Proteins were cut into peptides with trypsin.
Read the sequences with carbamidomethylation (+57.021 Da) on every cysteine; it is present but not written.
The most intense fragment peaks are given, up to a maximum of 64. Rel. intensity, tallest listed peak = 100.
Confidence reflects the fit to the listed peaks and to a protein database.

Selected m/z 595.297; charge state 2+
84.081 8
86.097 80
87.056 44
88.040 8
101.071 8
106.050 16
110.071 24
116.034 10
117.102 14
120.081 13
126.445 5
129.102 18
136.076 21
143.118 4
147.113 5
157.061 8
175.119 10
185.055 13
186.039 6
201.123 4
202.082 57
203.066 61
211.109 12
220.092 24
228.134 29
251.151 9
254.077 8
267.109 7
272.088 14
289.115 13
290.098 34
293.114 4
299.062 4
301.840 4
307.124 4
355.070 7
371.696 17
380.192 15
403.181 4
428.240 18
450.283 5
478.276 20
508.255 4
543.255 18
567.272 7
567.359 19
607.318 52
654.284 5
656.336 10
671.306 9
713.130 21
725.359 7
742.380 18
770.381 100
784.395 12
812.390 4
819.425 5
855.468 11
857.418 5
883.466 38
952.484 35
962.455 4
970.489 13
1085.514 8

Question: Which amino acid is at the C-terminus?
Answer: S, that is, serine.

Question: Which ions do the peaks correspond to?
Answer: 86.10 immonium L/I | 87.06 immonium N | 88.04 y1-H2O | 101.07 immonium Q | 106.05 y1 | 110.07 immonium H | 136.08 immonium Y | 201.12 internal LS | 202.08 y2-H2O | 203.07 y2-NH3 | 211.11 b2-NH3 | 220.09 y2 | 228.13 b2 | 251.15 internal LH | 267.11 internal HE | 289.12 y3-H2O | 290.10 y3-NH3 | 293.11 internal EY | 307.12 y3 | 380.19 internal LHE | 403.18 y4-NH3 | 450.28 a4 | 478.28 b4 | 543.26 internal LHEY | 607.32 b5 | 770.38 b6 | 855.47 a7 | 883.47 b7 | 952.48 b8-H2O | 962.46 y8 | 970.49 b8

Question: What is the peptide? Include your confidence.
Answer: {"VQLHEYLSNS": "99%"}

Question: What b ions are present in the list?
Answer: b2, b4, b5, b6, b7 and b8.

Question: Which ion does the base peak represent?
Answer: m/z 770.381 is b6: the first 6 residues (VQLHEY), charge 1+.